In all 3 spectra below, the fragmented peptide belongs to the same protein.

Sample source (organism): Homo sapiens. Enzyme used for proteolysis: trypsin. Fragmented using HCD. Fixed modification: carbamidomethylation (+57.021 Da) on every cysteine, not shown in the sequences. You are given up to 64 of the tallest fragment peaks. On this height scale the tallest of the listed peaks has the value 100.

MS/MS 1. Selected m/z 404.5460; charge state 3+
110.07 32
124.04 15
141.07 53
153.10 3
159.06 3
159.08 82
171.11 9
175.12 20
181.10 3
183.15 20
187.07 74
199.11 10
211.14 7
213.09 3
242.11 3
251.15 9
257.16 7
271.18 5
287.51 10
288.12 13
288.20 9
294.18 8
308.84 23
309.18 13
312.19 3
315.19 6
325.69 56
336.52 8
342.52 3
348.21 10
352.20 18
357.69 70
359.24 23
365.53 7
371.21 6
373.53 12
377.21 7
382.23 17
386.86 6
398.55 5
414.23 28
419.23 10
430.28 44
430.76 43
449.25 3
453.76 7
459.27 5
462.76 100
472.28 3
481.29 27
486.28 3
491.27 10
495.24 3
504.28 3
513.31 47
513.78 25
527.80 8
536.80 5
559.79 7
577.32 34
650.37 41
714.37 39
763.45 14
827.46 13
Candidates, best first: {"GETPLHM(+15.99)AAIR": 0.99}
Identified fragments:
462.76	y8++
159.08	a2
187.07	b2
357.69	y6++
325.69	y6-CH4SO++
430.28	y4
430.76	y8-CH4SO++
650.37	y6-CH4SO
714.37	y6
577.32	y5
110.07	Imm-H
414.23	y7++
359.24	y3
308.84	y8+++
183.15	int PL-CO
175.12	y1
382.23	y7-CH4SO++
827.46	y7
288.12	b3
348.21	int PLH
199.11	int TP
288.20	y2
171.11	int TP-CO
251.15	int LH
294.18	int TPL-H2O
211.14	int PL
398.55	precursor-H2O+++
271.18	y2-NH3
449.25	int TPLH
342.52	y9+++
504.28	y9-H2O++
312.19	int TPL
181.10	int TP-H2O
495.24	int PLHM(+15.99)

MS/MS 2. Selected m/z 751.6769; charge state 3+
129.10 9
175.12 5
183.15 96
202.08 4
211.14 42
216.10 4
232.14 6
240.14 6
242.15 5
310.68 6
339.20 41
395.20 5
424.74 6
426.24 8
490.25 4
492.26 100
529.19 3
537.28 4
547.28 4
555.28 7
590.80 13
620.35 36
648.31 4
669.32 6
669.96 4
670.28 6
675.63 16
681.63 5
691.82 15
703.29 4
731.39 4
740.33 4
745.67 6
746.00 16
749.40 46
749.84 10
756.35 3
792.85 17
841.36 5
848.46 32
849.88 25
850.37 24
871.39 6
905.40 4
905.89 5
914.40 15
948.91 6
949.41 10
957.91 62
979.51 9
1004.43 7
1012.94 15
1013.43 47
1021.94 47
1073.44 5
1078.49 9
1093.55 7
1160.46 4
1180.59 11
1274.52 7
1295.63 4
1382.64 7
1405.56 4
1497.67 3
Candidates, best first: {"PIQSENSDSDSNMVEKPYGR": 0.99}
Identified fragments:
492.26	y4
183.15	a2
957.91	y17++
1013.43	y18-NH3++
1021.94	y18++
749.40	y6
211.14	b2
339.20	b3
620.35	y5
848.46	y7
849.88	y15++
792.85	y14++
746.00	precursor-NH3+++
1012.94	y18-H2O++
691.82	y12++
914.40	y16++
590.80	y10++
1180.59	y10
949.41	y17-NH3++
979.51	y8
1078.49	y19++
426.24	b4
1274.52	b12
1093.55	y9
555.28	b5
1382.64	y12
669.32	b6
424.74	y7++
871.39	b8
948.91	y17-H2O++
745.67	precursor-H2O+++
310.68	y5++
232.14	y2
1073.44	b10
841.36	y15-NH3++
242.15	int IQ
175.12	y1
905.89	y16-NH3++
395.20	y3
681.63	y18+++
547.28	y9++
202.08	int NS
648.31	y11++
216.10	int QS
490.25	y8++
740.33	y13-H2O++
731.39	y6-H2O
905.40	y16-H2O++
1405.56	b13
756.35	b7
1497.67	y13

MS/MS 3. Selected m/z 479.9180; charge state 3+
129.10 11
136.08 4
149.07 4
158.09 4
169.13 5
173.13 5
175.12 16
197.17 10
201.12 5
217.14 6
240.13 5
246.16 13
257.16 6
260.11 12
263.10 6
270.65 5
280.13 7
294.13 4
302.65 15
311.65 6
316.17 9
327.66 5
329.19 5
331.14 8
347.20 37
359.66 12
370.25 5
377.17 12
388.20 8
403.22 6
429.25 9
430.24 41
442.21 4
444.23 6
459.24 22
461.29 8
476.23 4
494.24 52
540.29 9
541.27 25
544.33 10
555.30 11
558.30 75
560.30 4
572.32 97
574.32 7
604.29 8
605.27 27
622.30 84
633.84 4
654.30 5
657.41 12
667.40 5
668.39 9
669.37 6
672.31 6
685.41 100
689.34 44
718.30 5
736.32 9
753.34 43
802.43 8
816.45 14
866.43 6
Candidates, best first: {"KQMALLMQM(+15.99)TAR": 0.99}
Identified fragments:
685.41	b6
572.32	b5
622.30	y5
558.30	y5-CH4SO
494.24	y4
689.34	y6-CH4SO
753.34	y6
430.24	y4-CH4SO
347.20	y3
605.27	y5-NH3
459.24	b4
175.12	y1
302.65	y5-H2O++
816.45	b7
246.16	y2
260.11	int QM
377.17	y6++
657.41	a6
555.30	b5-NH3
544.33	a5
429.25	int MALL
316.17	int MAL
736.32	y6-NH3
668.39	b6-NH3
331.14	int QMA
388.20	b3
604.29	y5-H2O
802.43	y7-CH4SO
311.65	y5++
257.16	b2
444.23	int QMAL
866.43	y7
240.13	b2-NH3
329.19	y3-H2O
667.40	b6-H2O
442.21	b4-NH3
158.09	y1-NH3
476.23	y4-H2O

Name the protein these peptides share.
Ankyrin repeat domain-containing protein 12 (ANKRD12, Q6UB98).